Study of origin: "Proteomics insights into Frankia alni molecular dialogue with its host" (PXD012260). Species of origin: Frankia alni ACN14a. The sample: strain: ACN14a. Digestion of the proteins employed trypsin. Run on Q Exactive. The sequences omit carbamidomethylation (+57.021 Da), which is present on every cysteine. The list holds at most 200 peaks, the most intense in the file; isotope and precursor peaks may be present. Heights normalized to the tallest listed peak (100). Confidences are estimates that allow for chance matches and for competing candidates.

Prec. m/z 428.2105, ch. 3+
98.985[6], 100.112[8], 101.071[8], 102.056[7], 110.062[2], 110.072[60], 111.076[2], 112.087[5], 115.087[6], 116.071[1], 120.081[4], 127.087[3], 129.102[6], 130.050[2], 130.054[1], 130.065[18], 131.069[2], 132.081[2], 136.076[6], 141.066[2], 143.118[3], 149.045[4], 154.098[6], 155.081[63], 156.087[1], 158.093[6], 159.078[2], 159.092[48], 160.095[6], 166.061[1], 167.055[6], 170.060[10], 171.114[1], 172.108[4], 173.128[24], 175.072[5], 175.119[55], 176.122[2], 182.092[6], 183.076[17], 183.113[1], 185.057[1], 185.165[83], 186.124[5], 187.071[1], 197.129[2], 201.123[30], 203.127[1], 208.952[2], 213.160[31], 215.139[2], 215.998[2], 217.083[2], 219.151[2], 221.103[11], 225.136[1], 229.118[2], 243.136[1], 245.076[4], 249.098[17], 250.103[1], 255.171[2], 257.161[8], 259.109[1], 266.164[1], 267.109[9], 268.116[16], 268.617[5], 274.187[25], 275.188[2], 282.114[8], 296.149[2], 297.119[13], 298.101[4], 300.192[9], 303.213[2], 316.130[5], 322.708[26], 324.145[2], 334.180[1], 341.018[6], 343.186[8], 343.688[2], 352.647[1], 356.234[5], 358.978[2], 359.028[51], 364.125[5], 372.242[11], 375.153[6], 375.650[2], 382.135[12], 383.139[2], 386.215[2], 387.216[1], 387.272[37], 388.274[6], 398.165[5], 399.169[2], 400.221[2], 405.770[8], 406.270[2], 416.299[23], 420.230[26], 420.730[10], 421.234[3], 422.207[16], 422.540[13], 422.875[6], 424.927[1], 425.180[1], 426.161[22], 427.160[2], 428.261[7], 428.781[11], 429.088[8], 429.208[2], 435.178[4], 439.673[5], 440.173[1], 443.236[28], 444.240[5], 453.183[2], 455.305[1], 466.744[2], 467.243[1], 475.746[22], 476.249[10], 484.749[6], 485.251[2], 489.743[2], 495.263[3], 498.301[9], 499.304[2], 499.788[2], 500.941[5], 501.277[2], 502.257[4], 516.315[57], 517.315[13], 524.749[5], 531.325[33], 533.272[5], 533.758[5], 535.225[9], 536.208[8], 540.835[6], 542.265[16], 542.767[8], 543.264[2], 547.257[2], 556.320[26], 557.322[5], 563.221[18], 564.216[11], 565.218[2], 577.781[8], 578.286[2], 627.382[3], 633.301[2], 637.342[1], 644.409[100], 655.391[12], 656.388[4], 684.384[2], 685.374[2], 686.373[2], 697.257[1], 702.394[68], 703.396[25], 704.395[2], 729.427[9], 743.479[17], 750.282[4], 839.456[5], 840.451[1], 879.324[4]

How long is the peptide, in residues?
It contains 10 residues.

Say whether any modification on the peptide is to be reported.
Negative.

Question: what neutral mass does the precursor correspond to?
(m/z − 1.00728) × 3 = 1281.610 Da.

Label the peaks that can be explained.
101.071 → a1
102.056 → Imm-E
110.072 → Imm-H
111.076 → Imm-H 13C
112.087 → Imm-R-NH3
158.093 → y1-NH3
159.078 → int(AD-CO)
159.092 → Imm-W
160.095 → Imm-W 13C
172.108 → a2
175.119 → y1
176.122 → y1 13C
182.092 → b2-H2O
183.076 → b2-NH3
187.071 → int(AD)
215.139 → int(EI-CO)
217.083 → int(DE-CO)
243.136 → int(EI)
245.076 → int(DE)
249.098 → int(EH-H2O)
250.103 → int(EH-H2O) 13C
257.161 → y2-NH3
267.109 → int(EH)
274.187 → y2
275.188 → y2 13C
282.114 → b5-H2O²⁺
296.149 → int(HW-CO)
297.119 → b3-H2O
298.101 → b3-NH3
316.130 → int(WE)
324.145 → int(HW)
343.186 → y5-NH3²⁺
343.688 → y5-NH3²⁺ 13C
364.125 → int(DEH-H2O)
375.153 → b6-H2O²⁺
375.650 → b6-NH3²⁺
382.135 → int(DEH)
383.139 → int(DEH) 13C
387.272 → y3
388.274 → y3 13C
420.230 → y6²⁺
420.730 → y6²⁺ 13C
421.234 → y6²⁺ 13C2
422.207 → precursor-H2O³⁺
422.540 → precursor-H2O³⁺ 13C
422.875 → precursor-H2O³⁺ 13C2
426.161 → b4-H2O
427.160 → b4-H2O 13C
439.673 → b7-H2O²⁺
440.173 → b7-H2O²⁺ 13C
475.746 → y7-H2O²⁺
476.249 → y7-H2O²⁺ 13C
484.749 → y7²⁺
485.251 → y7²⁺ 13C
498.301 → y4-H2O
499.304 → y4-H2O 13C
516.315 → y4
517.315 → y4 13C
542.265 → y8²⁺
542.767 → y8²⁺ 13C
543.264 → y8²⁺ 13C2
563.221 → b5-H2O
577.781 → y9²⁺
578.286 → y9²⁺ 13C
684.384 → y5-H2O
702.394 → y5
703.396 → y5 13C
704.395 → y5 13C2
750.282 → b6-NH3
839.456 → y6
879.324 → b7-NH3

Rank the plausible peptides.
QADEHWEIVR (99%)
Likely co-fragmented peptide: LVIDLKR, charge 2, m/z 428.78; its peaks: b2 213.160, y2 303.213, y3 416.299, y4 531.325, y5 644.409, y6 743.479